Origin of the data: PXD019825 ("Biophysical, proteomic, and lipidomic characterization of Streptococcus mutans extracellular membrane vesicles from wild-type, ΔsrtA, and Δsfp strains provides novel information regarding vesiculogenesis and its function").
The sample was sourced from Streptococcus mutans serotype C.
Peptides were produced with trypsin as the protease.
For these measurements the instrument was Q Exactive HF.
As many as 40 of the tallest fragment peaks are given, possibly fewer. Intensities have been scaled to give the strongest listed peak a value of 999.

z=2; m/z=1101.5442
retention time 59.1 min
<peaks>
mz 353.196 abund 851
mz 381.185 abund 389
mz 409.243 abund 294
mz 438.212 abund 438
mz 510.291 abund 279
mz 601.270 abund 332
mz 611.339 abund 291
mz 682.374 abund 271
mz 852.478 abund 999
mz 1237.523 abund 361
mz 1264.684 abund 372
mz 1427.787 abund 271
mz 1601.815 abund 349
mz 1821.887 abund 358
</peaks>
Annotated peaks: 381.185 (b4) | 409.243 (y3) | 438.212 (b5) | 510.291 (y4) | 601.270 (b6) | 611.339 (y5) | 682.374 (y6) | 852.478 (y8) | 1237.523 (b12) | 1264.684 (y12) | 1601.815 (y15) | 1821.887 (y17)
Candidates, best first:
#1 TAAHGYSSYGNQIGLATTYVK (0.99)
Mods: none
Theoretical neutral mass: 2201.0753 Da
Precursor error: -0.7 ppm
Backbone bonds with an ion: 10 of 20
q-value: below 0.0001
Protein match: Phosphoribosylformylglycinamidine synthase (IGS65_007835, A0AAX1K1G7)
Residues: 387-407
Taxon: Streptococcus mutans
Observed mass: 2201.074 Da
Order not fixed by the main ion series: T1-H4, S7-Y9, G10-Q12, G14-L15, Y19-K21